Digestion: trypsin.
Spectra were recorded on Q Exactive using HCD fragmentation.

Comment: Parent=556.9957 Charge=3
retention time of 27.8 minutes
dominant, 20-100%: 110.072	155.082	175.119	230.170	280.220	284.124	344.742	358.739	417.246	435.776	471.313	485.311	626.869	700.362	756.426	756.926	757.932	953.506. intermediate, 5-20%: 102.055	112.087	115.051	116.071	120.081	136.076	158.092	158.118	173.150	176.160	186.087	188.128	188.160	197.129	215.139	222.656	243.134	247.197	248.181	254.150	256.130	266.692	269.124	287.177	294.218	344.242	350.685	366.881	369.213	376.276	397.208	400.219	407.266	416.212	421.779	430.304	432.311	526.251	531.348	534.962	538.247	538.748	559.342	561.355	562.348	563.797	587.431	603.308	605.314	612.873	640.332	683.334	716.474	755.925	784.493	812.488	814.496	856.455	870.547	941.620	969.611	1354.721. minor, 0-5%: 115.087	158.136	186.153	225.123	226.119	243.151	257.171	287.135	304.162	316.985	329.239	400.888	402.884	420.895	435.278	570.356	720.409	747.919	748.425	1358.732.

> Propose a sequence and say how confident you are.
(tmt)-K(tmt)EPGVPGELER (near certain)

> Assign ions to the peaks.
imm E 102.06; imm R-NH3 112.09; y1-NH3 158.09; y1 175.12; cleaved tag 230.17; internal PGV 254.15; internal EPG 284.12; y2-NH3 287.14; b1(2+) 294.22; y2 304.16; y6(2+) 350.69; b2(2+) 358.74; internal PGEL 397.21; y7(2+) 400.22; b3(2+) 407.27; y3 417.25; b4(2+) 435.78; b5(2+) 485.31; internal PGELE 526.25; b7(2+) 562.35; b1 587.43; y5 603.31; b8(2+) 626.87; y6-NH3 683.33; y6 700.36; b2 716.47; y8 856.46; b4 870.55; a5 941.62; y9 953.51; b5 969.61

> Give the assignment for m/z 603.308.
Assignment for m/z 603.308: y5, i.e. the last 5 residues (GELER), charge 1+.

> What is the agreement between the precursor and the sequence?
The calculated m/z equals 556.9943; accordingly, the error equals +2.4 ppm.

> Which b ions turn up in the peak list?
b1, b2, b3, b4, b5, b7 and b8.

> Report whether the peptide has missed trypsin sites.
Yes, 1; the enzyme did not cut after K1.